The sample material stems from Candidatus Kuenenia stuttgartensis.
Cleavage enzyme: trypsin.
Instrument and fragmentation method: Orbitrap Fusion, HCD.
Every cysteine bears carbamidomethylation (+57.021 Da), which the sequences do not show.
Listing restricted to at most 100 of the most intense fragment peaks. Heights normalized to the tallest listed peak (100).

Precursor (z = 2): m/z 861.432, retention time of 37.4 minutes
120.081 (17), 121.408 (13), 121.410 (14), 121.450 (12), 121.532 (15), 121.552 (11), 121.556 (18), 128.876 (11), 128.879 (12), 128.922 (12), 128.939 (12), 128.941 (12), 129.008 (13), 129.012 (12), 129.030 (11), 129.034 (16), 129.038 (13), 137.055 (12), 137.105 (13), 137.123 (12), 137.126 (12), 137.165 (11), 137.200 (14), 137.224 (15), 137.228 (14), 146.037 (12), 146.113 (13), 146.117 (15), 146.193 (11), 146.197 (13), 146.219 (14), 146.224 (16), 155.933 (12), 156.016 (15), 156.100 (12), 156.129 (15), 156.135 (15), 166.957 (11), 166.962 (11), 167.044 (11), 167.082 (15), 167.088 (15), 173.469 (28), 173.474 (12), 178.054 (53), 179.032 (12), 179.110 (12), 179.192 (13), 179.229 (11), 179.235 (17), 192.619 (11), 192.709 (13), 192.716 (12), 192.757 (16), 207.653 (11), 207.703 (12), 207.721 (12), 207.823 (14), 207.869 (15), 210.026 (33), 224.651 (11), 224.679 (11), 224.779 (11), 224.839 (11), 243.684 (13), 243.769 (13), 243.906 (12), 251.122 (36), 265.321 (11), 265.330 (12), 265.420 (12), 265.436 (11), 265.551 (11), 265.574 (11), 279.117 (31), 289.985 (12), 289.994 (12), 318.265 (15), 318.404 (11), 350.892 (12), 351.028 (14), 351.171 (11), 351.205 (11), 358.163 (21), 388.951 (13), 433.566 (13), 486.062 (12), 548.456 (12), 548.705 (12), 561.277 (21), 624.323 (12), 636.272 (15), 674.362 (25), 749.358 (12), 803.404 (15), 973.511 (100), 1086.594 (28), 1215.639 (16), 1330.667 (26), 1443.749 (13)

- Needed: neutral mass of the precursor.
  Applying (m/z − 1.00728) × 2 yields 1720.849 Da.

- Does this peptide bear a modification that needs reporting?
  No, none to report.

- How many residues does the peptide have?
  It contains 15 residues.

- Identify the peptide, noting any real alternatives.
  MFLDEIIGELSQGNR
Certainty: 99%

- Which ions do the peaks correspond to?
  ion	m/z
immonium F	120.08
a2	251.12
b2	279.12
internal LDE	358.16
y5	561.28
b5	636.27
y6	674.36
b6	749.36
y7	803.40
y9	973.51
y10	1086.59
y11	1215.64
y12	1330.67
y13	1443.75